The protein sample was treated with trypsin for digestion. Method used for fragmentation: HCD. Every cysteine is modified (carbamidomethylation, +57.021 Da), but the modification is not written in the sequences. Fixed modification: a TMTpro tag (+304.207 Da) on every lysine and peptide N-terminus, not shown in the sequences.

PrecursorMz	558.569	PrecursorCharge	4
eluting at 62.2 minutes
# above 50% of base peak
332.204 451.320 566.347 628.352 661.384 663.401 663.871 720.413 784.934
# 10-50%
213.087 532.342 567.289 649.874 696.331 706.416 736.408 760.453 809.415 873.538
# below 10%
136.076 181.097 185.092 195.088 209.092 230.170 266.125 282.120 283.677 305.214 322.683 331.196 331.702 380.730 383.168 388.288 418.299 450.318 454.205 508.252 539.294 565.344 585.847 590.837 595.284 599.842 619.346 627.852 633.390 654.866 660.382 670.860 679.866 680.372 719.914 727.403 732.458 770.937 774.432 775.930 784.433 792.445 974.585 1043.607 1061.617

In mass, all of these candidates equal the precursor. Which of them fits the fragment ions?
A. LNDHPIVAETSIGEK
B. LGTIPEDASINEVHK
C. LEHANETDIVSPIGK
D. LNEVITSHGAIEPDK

Option D.

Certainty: confident
Fragment matches: 185.092 is internal PD-CO, 195.088 is internal HG, 213.087 is internal PD, 266.125 is internal HGA, 282.120 is internal SHG, 283.677 is y2++, 305.214 is intact tag, 332.204 is y3++, 383.168 is internal TSHG, 418.299 is b1+, 451.320 is y1+, 532.342 is b2+, 566.347 is y2+, 590.837 is b8-H2O++, 599.842 is b8++, 619.346 is b9-H2O++, 628.352 is b9++, 633.390 is a3+, 654.866 is b10-H2O++, 661.384 is b3+, 663.401 is y3+, 663.871 is b10++, 670.860 is y10-H2O++, 679.866 is y10++, 720.413 is b11++, 727.403 is y11-H2O++, 732.458 is a4+, 736.408 is y11++, 760.453 is b4+, 774.432 is y4-H2O+, 775.930 is b12-H2O++, 784.934 is b12++, 792.445 is y4+, 873.538 is b5+, 974.585 is b6+, 1043.607 is b7-H2O+, 1061.617 is b7+